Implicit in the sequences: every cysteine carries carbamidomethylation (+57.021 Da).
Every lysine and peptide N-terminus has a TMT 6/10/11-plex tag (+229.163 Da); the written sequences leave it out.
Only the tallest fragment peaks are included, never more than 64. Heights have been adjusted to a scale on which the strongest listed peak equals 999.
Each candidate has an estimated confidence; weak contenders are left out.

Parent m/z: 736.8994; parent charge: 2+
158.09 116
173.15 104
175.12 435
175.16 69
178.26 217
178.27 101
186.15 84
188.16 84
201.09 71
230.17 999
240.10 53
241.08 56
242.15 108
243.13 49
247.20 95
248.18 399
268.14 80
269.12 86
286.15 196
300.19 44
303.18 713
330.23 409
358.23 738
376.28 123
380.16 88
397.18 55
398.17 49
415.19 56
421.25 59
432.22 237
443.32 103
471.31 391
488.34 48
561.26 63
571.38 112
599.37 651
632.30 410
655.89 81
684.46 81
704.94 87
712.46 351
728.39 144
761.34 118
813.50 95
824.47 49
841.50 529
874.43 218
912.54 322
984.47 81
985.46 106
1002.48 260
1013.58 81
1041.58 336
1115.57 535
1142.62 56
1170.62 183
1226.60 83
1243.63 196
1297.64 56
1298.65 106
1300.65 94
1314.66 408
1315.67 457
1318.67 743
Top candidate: QLQLEAEEQR
ID confidence: very strong
PTMs: only the fixed ones; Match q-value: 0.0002; Order taken from the database: none
Peak annotations:
m/z 175.12: y1
m/z 303.18: y2
m/z 432.22: y3
m/z 561.26: y4
m/z 632.30: y5
m/z 761.34: y6
m/z 874.43: y7
m/z 1002.48: y8
m/z 1115.57: y9
m/z 358.23: b1
m/z 471.31: b2
m/z 599.37: b3
m/z 712.46: b4
m/z 841.50: b5
m/z 912.54: b6
m/z 1041.58: b7
m/z 1170.62: b8
m/z 158.09: y1-17
m/z 286.15: y2-17
m/z 415.19: y3-17
m/z 984.47: y8-18
m/z 985.46: y8-17
m/z 824.47: b5-17
m/z 330.23: a1
m/z 443.32: a2
m/z 571.38: a3
m/z 684.46: a4
m/z 813.50: a5
m/z 1013.58: a7
m/z 1142.62: a8
m/z 728.39: parent-17^2
m/z 201.09: int EA
m/z 242.15: int LQ
m/z 243.13: int LE
m/z 230.17: cleaved tag

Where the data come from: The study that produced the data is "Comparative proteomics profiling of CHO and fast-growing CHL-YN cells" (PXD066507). Biological source: Cricetulus griseus. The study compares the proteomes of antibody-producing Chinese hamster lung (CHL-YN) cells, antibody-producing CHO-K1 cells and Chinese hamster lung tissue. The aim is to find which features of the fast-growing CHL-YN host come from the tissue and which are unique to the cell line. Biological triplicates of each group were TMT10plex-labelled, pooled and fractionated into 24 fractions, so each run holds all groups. Proteins were subjected to digestion with trypsin. Instrument used: Orbitrap Fusion Lumos. Fragmentation used: HCD.